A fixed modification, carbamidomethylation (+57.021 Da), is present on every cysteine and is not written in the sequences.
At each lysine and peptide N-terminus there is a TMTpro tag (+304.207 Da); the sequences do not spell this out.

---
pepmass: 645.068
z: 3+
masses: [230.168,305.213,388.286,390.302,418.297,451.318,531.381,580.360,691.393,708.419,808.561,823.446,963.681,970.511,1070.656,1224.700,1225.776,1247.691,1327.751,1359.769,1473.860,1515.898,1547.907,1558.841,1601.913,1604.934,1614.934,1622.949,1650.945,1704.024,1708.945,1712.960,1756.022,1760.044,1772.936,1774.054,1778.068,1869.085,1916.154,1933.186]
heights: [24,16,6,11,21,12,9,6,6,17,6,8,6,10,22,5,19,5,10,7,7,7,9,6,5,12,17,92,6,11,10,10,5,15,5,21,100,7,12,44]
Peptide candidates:
1. ILKFDQEK [99%]
PTMs: only the fixed ones; Calculated mass: 1932.1866 Da; Measured neutral mass: 1932.182 Da; Order taken from the database: none
Fragment matches: 451.318: y1; 580.360: y2; 708.419: y3; 823.446: y4; 970.511: y5; 1515.898: y7; 418.297: b1; 531.381: b2; 963.681: b3; 1225.776: b5; 691.393: y3-NH3; 390.302: a1; 1933.186: prec; 305.213: whole tag

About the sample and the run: Peptides were generated by digestion with trypsin. For these measurements the instrument was Orbitrap Exploris 480. Charge deconvolution was applied to those fragments whose charge was readable.